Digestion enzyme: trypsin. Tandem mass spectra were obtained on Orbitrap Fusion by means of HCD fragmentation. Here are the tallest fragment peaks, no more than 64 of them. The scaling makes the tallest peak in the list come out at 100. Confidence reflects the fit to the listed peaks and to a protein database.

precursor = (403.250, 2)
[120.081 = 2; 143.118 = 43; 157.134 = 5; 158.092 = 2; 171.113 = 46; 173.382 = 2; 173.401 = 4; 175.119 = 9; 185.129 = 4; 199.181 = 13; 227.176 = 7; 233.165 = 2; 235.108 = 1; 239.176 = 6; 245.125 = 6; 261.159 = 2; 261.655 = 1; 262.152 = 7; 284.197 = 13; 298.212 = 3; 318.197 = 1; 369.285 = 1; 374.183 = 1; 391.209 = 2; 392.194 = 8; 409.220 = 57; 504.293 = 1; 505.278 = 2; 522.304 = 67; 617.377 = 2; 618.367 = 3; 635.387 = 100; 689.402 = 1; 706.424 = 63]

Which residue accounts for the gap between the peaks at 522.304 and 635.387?
A gap of 113.083 fits leucine or isoleucine (L/I), residue mass 113.084.

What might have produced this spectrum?
VALLFSR (99%)

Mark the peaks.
{"635.387": "y5", "522.304": "y4", "706.424": "y6", "409.220": "y3", "171.113": "b2", "143.118": "a2", "199.181": "internal-LL-CO", "284.197": "b3", "175.119": "y1", "392.194": "y3-NH3", "227.176": "internal-LL", "262.152": "y2", "245.125": "y2-NH3", "157.134": "internal-AL-CO", "185.129": "internal-AL", "618.367": "y5-NH3", "298.212": "internal-ALL", "505.278": "y4-NH3", "120.081": "immonium F", "391.209": "y3-H2O", "158.092": "y1-NH3", "617.377": "y5-H2O", "233.165": "internal-LF-CO", "261.159": "internal-LF", "235.108": "internal-FS", "689.402": "y6-NH3", "261.655": "y4^2", "504.293": "y4-H2O", "318.197": "y5^2"}